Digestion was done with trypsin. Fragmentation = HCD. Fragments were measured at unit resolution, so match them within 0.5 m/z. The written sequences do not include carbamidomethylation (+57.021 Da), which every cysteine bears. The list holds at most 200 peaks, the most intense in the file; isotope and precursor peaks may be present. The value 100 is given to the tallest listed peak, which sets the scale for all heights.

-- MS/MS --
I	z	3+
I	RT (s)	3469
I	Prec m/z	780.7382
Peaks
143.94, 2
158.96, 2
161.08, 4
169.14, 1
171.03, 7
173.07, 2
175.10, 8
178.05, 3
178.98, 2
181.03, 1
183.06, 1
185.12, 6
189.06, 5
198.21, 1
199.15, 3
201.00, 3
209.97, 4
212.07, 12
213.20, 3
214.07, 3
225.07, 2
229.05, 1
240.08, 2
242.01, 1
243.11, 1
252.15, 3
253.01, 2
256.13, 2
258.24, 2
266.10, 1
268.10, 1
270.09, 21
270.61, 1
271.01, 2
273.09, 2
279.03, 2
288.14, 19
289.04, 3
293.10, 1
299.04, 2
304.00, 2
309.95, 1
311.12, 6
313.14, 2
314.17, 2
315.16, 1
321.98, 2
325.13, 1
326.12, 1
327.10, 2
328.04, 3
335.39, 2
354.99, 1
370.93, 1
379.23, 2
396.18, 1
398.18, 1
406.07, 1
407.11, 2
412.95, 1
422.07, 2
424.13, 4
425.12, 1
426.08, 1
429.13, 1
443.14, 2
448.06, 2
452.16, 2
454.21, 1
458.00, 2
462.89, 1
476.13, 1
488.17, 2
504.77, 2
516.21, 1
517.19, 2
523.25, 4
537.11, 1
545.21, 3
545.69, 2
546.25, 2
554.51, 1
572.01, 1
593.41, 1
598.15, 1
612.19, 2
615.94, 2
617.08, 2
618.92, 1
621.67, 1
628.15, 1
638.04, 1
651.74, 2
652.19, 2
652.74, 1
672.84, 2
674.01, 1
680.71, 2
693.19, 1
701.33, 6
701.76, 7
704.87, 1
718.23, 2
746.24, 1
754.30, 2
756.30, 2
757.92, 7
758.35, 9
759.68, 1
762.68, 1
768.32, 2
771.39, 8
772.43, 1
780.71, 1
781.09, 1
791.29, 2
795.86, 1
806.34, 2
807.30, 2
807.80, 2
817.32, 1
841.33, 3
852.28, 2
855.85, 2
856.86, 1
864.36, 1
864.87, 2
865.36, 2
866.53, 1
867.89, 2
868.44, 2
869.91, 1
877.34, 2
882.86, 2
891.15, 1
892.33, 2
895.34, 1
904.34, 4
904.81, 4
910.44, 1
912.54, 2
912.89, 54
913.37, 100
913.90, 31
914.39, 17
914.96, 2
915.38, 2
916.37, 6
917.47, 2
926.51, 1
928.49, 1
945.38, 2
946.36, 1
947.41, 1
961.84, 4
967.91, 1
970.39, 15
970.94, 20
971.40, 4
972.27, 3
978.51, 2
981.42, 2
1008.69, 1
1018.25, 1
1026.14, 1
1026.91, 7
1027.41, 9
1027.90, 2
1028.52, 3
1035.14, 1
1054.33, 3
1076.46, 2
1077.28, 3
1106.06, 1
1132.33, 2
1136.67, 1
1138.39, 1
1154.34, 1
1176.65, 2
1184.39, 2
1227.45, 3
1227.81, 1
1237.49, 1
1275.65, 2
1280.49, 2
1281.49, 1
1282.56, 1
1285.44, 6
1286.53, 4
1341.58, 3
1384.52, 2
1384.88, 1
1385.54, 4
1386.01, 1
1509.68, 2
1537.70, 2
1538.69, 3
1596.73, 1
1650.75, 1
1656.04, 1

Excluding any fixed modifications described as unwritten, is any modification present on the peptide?
The answer is no.

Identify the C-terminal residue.
R = arginine.

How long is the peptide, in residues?
A total of 20 residues.

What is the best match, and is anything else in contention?
STVLDPNVLVTCNRPEQEIR
How sure: very likely
Competing matches: STVLDPNVLVTCNRPEQIER, long shot

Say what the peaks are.
- 913.37: y15++
- 270.09: b3-H2O+ or y2-H2O+
- 970.94: y16++
- 288.14: b3+ or y2+
- 1027.41: y17++ or b18++
- 758.35: y12++
- 175.10: y1+
- 771.39: y6+
- 171.03: b2-H2O+
- 701.33: y11++
- 189.06: b2+
- 161.08: a2+
- 545.21: y4+
- 273.09: y4++
- 772.43: y6+ M+1

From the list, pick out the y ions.
y1, y4, y6, y11, y12, y15 and y16.

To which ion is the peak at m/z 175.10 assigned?
For m/z 175.10, the assignment is y1+: the last residue (R), charge 1+.